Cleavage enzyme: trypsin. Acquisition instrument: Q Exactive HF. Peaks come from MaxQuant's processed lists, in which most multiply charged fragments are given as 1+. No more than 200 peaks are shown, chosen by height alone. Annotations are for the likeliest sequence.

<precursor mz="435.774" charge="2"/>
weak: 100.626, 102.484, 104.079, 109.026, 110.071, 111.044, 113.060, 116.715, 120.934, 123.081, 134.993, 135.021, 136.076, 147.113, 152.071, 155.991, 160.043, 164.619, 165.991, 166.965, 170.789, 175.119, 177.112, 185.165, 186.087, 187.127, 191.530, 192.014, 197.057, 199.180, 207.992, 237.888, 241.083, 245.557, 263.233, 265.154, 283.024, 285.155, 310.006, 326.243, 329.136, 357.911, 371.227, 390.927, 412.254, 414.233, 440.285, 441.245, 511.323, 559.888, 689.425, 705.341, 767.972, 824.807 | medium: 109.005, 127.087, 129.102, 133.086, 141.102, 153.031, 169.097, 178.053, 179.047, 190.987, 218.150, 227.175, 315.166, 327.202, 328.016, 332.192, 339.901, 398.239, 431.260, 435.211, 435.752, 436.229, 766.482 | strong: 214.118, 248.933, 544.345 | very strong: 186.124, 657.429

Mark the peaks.
147.113 [y1+ +K], 218.150 [y2+ +A], 332.192 [y3+ +N], 431.260 [y4+ +V], 544.345 [y5+ +L], 657.429 [y6+ +I], 214.118 [b2+ +NV], 327.202 [b3+ +I], 440.285 [b4+ +L], 129.102 [y1-H2O+], 315.166 [y3-NH3+], 414.233 [y4-NH3+], 186.124 [a2+], 186.087 [int. NA], 199.180 [int. IL-CO], 227.175 [int. IL], 285.155 [int. VNA], 326.243 [int. VIL], 398.239 [int. LVNA], 187.127 [a2+ 13C]

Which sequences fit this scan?
NVILVNAK [0.99]

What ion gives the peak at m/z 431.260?
At m/z 431.260 the ion is y4+, which denotes the last 4 residues (VNAK), charge 1+.

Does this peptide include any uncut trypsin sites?
Count: 0.